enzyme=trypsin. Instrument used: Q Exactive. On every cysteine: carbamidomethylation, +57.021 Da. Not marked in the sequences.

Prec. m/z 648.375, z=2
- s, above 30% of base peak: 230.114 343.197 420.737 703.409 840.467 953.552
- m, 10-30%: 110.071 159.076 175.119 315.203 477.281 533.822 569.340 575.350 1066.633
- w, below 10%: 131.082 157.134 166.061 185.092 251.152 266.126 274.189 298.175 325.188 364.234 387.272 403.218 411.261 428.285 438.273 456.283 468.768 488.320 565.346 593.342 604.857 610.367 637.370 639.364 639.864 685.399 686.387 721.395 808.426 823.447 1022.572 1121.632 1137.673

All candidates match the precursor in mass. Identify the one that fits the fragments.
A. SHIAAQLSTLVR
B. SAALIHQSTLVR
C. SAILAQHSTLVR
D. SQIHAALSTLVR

Answer: B (SAALIHQSTLVR).

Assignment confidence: 99%
What each peak is: H immonium at 110.071 | a2+ at 131.082 | b2+ at 159.076 | y1+ at 175.119 | b3+ at 230.114 | internal IH at 251.152 | internal HQ at 266.126 | y2+ at 274.189 | a4+ at 315.203 | b4-H2O+ at 325.188 | b4+ at 343.197 | internal LIH at 364.234 | y3+ at 387.272 | y7++ at 420.737 | a5+ at 428.285 | b5-H2O+ at 438.273 | b5+ at 456.283 | y8-NH3++ at 468.768 | y8++ at 477.281 | y4+ at 488.320 | y9++ at 533.822 | a6+ at 565.346 | y10++ at 569.340 | y5+ at 575.350 | b6+ at 593.342 | y11++ at 604.857 | p-H2O++ at 639.364 | p-NH3++ at 639.864 | y6-H2O+ at 685.399 | y6-NH3+ at 686.387 | y6+ at 703.409 | b7+ at 721.395 | b8+ at 808.426 | y7-NH3+ at 823.447 | y7+ at 840.467 | y8+ at 953.552 | b10+ at 1022.572 | y9+ at 1066.633 | b11+ at 1121.632 | y10+ at 1137.673